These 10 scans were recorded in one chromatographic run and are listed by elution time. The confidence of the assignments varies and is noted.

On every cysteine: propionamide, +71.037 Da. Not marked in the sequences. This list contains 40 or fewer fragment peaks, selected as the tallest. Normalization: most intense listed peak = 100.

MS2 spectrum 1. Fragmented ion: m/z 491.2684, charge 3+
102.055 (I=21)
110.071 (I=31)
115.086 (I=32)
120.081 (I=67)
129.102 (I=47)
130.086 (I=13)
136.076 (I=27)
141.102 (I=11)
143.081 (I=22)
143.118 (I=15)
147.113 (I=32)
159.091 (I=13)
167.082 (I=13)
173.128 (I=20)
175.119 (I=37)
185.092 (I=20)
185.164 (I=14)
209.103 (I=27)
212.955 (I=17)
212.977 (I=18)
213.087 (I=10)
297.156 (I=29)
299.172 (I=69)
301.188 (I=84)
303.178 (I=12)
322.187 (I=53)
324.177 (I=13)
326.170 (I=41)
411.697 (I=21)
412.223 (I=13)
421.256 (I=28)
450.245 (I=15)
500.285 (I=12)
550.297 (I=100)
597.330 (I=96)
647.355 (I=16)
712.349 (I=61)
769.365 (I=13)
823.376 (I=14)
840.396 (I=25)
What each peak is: 147.113: y1; 301.188: y3; 500.285: y5; 597.330: y6; 299.172: y6^2; 209.103: b2; 322.187: b3; 421.256: b4; 550.297: b5; 647.355: b6; 324.177: b6^2; 129.102: y1-18; 130.086: y1-17; 412.223: y4-17; 185.092: DP-28 internal; 213.087: DP internal; 297.156: PAQ internal; 326.170: VEP internal; 102.055: immonium E; 110.071: immonium H
Best hit: AHLVEPLDPAQPGK
Confidence: confident

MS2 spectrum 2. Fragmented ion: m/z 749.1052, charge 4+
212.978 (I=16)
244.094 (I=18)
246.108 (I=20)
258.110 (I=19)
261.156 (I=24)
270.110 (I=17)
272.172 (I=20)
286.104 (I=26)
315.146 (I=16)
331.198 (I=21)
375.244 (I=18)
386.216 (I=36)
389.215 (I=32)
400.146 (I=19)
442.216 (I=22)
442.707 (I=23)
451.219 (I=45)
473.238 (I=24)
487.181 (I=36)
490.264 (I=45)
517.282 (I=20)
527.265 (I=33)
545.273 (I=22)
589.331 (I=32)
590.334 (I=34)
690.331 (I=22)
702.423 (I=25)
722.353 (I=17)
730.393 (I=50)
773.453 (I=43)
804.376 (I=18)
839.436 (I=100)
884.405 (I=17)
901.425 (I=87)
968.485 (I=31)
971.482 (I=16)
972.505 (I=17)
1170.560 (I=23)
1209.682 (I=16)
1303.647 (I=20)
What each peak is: 331.198: y3; 690.331: y6; 804.376: y7; 901.425: y8; 451.219: y8^2; 246.108: b3; 473.238: b5; 884.405: y8-17; 442.216: y8-18^2; 442.707: y8-17^2; 270.110: GPD internal
Best hit: SASLNESTPTGITDHIAQGPDPNTEESPK
Confidence: possible

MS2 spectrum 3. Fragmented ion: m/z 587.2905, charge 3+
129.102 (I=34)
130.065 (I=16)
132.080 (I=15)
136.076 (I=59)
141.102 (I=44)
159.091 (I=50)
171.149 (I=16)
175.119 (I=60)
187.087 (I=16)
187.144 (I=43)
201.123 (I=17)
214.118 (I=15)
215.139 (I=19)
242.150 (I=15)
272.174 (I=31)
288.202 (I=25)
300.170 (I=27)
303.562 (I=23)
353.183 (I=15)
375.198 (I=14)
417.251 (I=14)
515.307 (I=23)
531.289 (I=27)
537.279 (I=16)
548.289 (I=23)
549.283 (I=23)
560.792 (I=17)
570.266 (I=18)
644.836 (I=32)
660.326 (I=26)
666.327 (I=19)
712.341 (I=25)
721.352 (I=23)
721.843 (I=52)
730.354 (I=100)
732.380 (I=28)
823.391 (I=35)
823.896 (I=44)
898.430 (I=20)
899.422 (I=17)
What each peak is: 175.119: y1; 288.202: y2; 417.251: y3; 537.279: y8^2; 666.327: y10^2; 730.354: y11^2; 823.391: y12^2; 300.170: b2; 721.352: y11-18^2; 721.843: y11-17^2; 272.174: a2; 159.091: immonium W; 823.896: y12^2+i
Best hit: LWQEEERELEELR picked at isotope +1
Confidence: confident

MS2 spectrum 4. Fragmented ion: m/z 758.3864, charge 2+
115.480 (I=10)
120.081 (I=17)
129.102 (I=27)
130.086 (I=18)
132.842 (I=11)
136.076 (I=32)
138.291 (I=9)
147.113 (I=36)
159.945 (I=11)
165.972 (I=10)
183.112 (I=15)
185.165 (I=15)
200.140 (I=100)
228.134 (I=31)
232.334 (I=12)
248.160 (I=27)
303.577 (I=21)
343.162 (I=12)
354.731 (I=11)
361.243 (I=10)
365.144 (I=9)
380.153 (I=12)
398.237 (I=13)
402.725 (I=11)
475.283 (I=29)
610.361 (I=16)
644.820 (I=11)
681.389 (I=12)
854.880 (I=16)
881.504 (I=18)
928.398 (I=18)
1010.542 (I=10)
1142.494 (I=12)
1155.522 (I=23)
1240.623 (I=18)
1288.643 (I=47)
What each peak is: nothing assigned
Best hit: unknown

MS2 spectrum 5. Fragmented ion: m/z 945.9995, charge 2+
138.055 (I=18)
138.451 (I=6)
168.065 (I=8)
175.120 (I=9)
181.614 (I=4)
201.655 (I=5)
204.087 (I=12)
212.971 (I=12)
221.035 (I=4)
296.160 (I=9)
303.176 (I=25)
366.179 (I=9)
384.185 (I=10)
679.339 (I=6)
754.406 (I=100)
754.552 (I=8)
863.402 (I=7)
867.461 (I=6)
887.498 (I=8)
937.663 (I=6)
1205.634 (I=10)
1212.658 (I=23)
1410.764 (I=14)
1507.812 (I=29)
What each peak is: 175.120: y1; 303.176: y2; 887.498: y8; 1212.658: y11; 1410.764: y13; 1507.812: y14; 754.406: y14^2; 384.185: b5; 679.339: b8; 366.179: b5-18; 296.160: PPT internal
Best hit: TGGPAPPTPLDTVGLVDQR
Confidence: probable

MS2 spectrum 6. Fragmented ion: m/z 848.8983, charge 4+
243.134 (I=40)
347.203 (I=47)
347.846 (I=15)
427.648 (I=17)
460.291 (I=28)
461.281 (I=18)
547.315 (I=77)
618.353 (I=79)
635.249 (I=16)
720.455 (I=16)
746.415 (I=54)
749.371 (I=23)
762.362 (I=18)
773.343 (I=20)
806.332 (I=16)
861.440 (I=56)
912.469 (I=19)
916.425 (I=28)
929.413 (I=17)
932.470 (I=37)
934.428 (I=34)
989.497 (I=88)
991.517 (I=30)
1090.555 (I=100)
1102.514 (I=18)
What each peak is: 347.203: y3; 460.291: y4; 547.315: y5; 618.353: y6; 746.415: y7; 861.440: y8; 932.470: y9; 989.497: y10; 1090.555: y11; 243.134: b2; 762.362: b6; 934.428: b8; 916.425: b8-18; 1102.514: b10-18
Best hit: LETTWMTAVSLSEM(ox)AAEAAYQTGADQASITAR picked at isotope +2
Confidence: likely
Other possibilities: LETTWMTAVSLSEM(ox)AAEAAYQ(deam)TGADQASITAR picked at isotope +1 (unlikely)
The extra dalton could be deamidation or an isotope peak.

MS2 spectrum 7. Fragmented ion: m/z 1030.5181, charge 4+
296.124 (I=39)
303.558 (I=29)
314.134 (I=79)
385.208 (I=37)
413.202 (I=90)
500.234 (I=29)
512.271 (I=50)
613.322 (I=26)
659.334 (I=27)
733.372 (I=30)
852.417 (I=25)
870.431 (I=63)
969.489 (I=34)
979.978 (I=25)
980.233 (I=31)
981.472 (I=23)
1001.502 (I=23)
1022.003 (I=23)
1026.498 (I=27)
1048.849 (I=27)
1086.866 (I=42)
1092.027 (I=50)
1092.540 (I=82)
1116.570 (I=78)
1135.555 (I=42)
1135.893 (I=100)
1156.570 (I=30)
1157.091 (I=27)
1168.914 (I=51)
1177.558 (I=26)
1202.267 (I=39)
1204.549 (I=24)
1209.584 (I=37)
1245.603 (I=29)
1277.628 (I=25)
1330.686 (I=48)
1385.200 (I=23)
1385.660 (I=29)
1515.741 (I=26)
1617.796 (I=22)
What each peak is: 733.372: y7; 870.431: y8; 969.489: y9; 1116.570: y10; 1330.686: y12; 1092.027: y20^2; 1048.849: y28^3; 1135.555: y30^3; 1001.502: y36^4; 385.208: b4; 613.322: b6; 852.417: y8-18; 296.124: PSE-18 internal; 314.134: PSE internal; 413.202: PSEV internal; 512.271: PSEVV internal; 1135.893: y30^3+i
Best hit: ISPSEVVFLDNFETNLKPAHEMGMVTIFVHDTDAALK picked at isotope +3
Confidence: possible
Other possibilities: ISPSEVVFLDNFETN(deam)LKPAHEMGMVTIFVHDTDAALK picked at isotope +2 (unlikely); ISPSEVVFLDN(deam)FETNLKPAHEMGMVTIFVHDTDAALK picked at isotope +2 (unlikely)
The extra dalton could be deamidation or an isotope peak.

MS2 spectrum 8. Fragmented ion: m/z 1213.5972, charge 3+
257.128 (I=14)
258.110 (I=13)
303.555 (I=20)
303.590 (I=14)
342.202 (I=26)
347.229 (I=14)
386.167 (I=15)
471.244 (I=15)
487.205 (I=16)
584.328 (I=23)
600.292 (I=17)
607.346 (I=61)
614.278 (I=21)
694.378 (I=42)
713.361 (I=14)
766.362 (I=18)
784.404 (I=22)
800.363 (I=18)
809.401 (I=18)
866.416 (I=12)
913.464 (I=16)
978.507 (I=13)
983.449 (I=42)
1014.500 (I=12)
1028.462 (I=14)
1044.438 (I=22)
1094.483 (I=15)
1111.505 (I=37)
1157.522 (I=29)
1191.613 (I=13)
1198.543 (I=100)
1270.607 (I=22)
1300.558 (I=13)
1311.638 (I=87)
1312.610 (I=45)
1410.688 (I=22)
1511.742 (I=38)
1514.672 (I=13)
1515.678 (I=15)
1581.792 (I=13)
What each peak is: 347.229: y3; 607.346: y5; 694.378: y6; 809.401: y7; 983.449: y8; 1111.505: y9; 1198.543: y10; 1311.638: y11; 1410.688: y12; 1511.742: y13; 342.202: b3; 584.328: b5; 784.404: b7; 913.464: b8; 1157.522: b10; 1270.607: b11; 1514.672: b13; 1094.483: y9-17; 258.110: QE internal; 386.167: QQE internal; 471.244: IDLE internal; 487.205: DLEE internal; 1515.678: b13+i
Best hit: IIDLEEAEDEIEDIQQEITVLSQCDSPYVTK picked at isotope +2
Confidence: probable

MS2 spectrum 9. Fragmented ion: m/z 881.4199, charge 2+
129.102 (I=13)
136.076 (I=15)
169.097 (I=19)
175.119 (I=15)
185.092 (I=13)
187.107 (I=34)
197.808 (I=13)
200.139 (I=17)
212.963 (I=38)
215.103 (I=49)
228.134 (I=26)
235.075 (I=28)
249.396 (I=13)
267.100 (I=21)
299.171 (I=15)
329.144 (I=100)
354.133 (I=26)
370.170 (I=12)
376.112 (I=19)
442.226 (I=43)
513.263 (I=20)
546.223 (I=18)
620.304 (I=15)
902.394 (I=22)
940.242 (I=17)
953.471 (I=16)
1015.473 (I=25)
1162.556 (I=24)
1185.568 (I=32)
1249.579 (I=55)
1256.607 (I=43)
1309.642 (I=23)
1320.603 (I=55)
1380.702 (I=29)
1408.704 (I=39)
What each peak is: 267.100: y2; 354.133: y3; 902.394: y8; 1015.473: y9; 1162.556: y10; 1249.579: y11; 1320.603: y12; 215.103: b2; 329.144: b3; 442.226: b4; 513.263: b5; 1309.642: b12; 1408.704: b13; 1185.568: y11-64; 1256.607: y12-64; 187.107: a2; 200.139: NL-28 internal; 228.134: NL internal; 235.075: SM(ox) internal; 299.171: NLA internal
Best hit: DVNLASFIEQVAVSM(ox)T, carrying a sodium ion in place of a proton (+21.982 Da) at an undetermined site
Confidence: probable

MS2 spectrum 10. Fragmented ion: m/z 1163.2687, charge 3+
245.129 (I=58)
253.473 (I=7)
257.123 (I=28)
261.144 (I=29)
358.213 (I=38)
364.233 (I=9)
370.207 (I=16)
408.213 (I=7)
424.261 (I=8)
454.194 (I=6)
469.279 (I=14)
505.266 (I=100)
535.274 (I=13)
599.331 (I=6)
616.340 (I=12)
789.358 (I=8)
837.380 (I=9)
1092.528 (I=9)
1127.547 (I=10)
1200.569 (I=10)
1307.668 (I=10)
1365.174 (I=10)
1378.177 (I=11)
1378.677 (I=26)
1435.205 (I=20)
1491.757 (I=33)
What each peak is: 261.144: y2; 408.213: y3; 505.266: y4; 257.123: b3; 370.207: b4; 469.279: b5; 616.340: b6; 1378.177: b24^2; 245.129: PF internal; 358.213: IPF internal; 364.233: HII internal; 1378.677: b24^2+i
Best hit: AGQLVFLALEGDHLQLSEEWFYAHIIPFLE picked at isotope +2
Confidence: likely
Other possibilities: AGQLVFLALEGDHLQ(deam)LSEEWFYAHIIPFLE picked at isotope +1 (unlikely)
The extra dalton could be deamidation or an isotope peak.

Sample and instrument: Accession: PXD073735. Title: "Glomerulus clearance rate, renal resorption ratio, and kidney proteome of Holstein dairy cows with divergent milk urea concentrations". The sample derives from Bos taurus. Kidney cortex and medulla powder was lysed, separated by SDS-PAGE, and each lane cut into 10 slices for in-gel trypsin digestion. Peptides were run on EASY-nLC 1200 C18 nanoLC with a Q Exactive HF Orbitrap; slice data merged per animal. Experimental condition: strain: German Holstein; material: kidney cortex and medulla; medium: total mixed ration, 15% crude protein. The protease here was trypsin. For these measurements the instrument was Q Exactive HF.